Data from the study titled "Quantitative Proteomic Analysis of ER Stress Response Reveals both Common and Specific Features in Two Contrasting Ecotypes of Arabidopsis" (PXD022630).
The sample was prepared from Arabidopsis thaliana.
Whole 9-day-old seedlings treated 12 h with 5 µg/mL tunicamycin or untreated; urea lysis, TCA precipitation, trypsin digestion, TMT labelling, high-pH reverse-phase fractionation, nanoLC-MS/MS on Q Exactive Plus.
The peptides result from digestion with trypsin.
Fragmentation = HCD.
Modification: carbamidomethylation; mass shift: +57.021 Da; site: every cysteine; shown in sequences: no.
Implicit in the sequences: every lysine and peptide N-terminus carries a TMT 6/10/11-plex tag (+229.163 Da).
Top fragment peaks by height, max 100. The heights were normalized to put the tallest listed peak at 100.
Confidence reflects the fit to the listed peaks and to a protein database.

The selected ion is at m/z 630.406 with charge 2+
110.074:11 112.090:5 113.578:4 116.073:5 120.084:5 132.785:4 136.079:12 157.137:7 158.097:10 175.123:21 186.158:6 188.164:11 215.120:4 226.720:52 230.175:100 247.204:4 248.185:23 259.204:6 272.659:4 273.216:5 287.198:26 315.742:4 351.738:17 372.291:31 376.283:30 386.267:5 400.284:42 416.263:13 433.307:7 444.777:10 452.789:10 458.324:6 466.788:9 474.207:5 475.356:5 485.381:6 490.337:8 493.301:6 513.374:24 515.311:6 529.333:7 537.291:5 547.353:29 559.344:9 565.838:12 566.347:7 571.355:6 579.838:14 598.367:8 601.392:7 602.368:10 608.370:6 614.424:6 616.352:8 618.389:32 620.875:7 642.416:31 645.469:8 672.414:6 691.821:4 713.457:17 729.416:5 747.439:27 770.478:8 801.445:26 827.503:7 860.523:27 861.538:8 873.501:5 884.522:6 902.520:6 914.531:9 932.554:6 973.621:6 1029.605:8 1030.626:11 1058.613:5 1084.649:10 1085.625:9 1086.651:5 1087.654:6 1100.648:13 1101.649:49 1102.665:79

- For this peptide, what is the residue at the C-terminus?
  K, that is, lysine.

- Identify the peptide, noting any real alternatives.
    GIIEAGGGK (prob. 99%)

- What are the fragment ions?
  376.283 → y1+
433.307 → y2+
490.337 → y3+
547.353 → y4+
618.389 → y5+
747.439 → y6+
860.523 → y7+
973.621 → y8+
287.198 → b1+
400.284 → b2+
513.374 → b3+
642.416 → b4+
713.457 → b5+
770.478 → b6+
827.503 → b7+
884.522 → b8+
729.416 → y6-H2O+
259.204 → a1+
372.291 → a2+
485.381 → a3+
614.424 → a4+
230.175 → tag ion
861.538 → y7+ iso1

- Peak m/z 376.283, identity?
  The peak at m/z 376.283 is y1+: the last residue (K), charge 1+.